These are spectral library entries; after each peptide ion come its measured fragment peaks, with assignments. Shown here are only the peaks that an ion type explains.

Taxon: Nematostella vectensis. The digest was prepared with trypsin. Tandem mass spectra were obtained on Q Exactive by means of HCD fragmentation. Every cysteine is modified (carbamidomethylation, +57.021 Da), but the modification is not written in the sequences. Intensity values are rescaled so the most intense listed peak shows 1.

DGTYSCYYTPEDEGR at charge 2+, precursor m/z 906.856
(136.0762 0.876) = immonium Y;(159.0777 0.043) = int(GT);(173.0560 0.038) = b2;(175.1195 0.132) = y1;(223.1084 0.065) = int(YS-CO);(232.1415 0.154) = y2;(246.1098 0.057) = a3;(248.0709 0.048) = int(SC);
(251.1035 0.147) = int(YS);(256.0928 0.289) = b3-H2O;(274.1042 0.404) = b3;(361.1842 0.289) = y3;(419.1587 0.184) = b4-H2O;(476.2169 0.119) = y4;(506.1895 0.065) = b5-H2O;(524.2089 0.063) = b5;
(605.2575 0.037) = y5;(666.2178 0.058) = b6-H2O;(685.2921 0.043) = y6-NH3;(702.3083 1.000) = y6;(803.3566 0.600) = y7;(829.2873 0.058) = b7-H2O;(966.4188 0.543) = y8;(1129.4883 0.419) = y9;
(1289.5126 0.346) = y10;(1376.5536 0.409) = y11
Reliability: 90%

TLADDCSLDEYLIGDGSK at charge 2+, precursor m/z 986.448
(136.0762 0.155) = immonium Y;(147.1137 0.230) = y1;(187.1449 1.000) = a2;(197.1295 0.151) = b2-H2O;(215.1395 0.785) = b2;(286.1775 0.125) = b3;(291.1671 0.287) = y3;(463.2164 0.956) = y5;
(576.3013 0.387) = y6;(689.3864 0.224) = y7;(852.4498 0.211) = y8;(1096.5201 0.378) = y10;(1209.6056 0.235) = y11;(1296.6448 0.311) = y12;(1456.6699 0.151) = y13;(1457.6724 0.163) = y13 iso1;
(1571.7054 0.143) = y14;(1686.7162 0.182) = y15
Reliability: 90%

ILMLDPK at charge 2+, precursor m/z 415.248
(70.0659 0.147) = immonium P;(84.0815 0.075) = immonium K-NH3;(86.0972 1.000) = immonium L/I;(88.0399 0.033) = immonium D;(101.1080 0.012) = immonium K;(104.0535 0.060) = immonium M;(129.1027 0.104) = y1-H2O;(130.0867 0.020) = y1-NH3;
(147.1131 0.057) = y1;(199.1810 0.205) = a2;(217.1362 0.025) = int(LM-CO);(226.1555 0.051) = y2-H2O;(227.1758 0.101) = b2;(244.1662 0.408) = y2;(245.1315 0.025) = int(LM);(358.2181 0.014) = b3;
(360.1602 0.033) = int(MLD);(472.2777 0.017) = y4;(473.2424 0.012) = int(LMLD);(603.3173 0.111) = y5;(716.4031 0.048) = y6
Reliability: 95%

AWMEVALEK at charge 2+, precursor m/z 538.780
(84.0452 0.115) = immonium E-H2O;(84.0816 0.116) = immonium K-NH3;(86.0972 1.000) = immonium L/I;(102.0556 0.117) = immonium E;(104.0538 0.133) = immonium M;(129.1026 0.163) = y1-H2O;(130.0870 0.042) = y1-NH3;(147.1130 0.087) = y1;
(159.0919 0.176) = immonium W;(230.1294 0.456) = a2;(258.1244 0.510) = b2;(258.1466 0.052) = y2-H2O;(276.1575 0.028) = y2;(300.1581 0.027) = int(EVA);(360.1592 0.091) = int(MEV);(389.2421 0.119) = y3;
(413.2414 0.038) = int(EVAL);(431.1980 0.111) = int(MEVA);(460.2791 0.140) = y4;(559.3458 0.100) = y5;(670.3821 0.023) = y6-H2O;(688.3888 0.261) = y6;(819.4290 0.558) = y7
Reliability: 99%

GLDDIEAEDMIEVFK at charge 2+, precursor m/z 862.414
(120.0814 0.423) = immonium F;(129.1028 0.280) = y1-H2O;(130.0863 0.085) = y1-NH3;(143.1185 1.000) = a2;(147.1132 0.214) = y1;(171.1134 0.815) = b2;(201.1241 0.296) = int(LD-CO);(215.1396 0.113) = int(IE-CO);
(229.1192 0.239) = int(LD);(231.0618 0.110) = int(DD);(243.1353 0.225) = int(IE);(247.0762 0.039) = int(DM);(276.1708 0.040) = y2-H2O;(286.1382 0.396) = b3;(294.1822 0.554) = y2;(342.2037 0.045) = int(IEV);
(344.1469 0.269) = int(LDD);(374.1745 0.037) = int(MIE);(383.1560 0.132) = b4-H2O;(393.2524 0.337) = y3;(401.1678 0.990) = b4;(445.1564 0.039) = int(EAED);(473.1894 0.035) = int(DDIE);(486.2593 0.471) = a5;
(489.2043 0.045) = int(EDMI);(496.2394 0.043) = b5-H2O;(504.2852 0.037) = y4-H2O;(514.2553 0.199) = b5;(522.2947 0.392) = y4;(625.2797 0.046) = b6-H2O;(635.3823 0.167) = y5;(643.2970 0.046) = b6;
(766.4239 0.207) = y6;(881.4467 0.269) = y7;(992.4806 0.041) = y8-H2O;(1010.4908 0.355) = y8;(1081.5278 0.799) = y9;(1192.5707 0.182) = y10-H2O;(1210.5709 0.963) = y10;(1323.6493 0.143) = y11;
(1324.6576 0.144) = y11 iso1;(1438.6832 0.112) = y12;(1553.7125 0.090) = y13
Reliability: 99%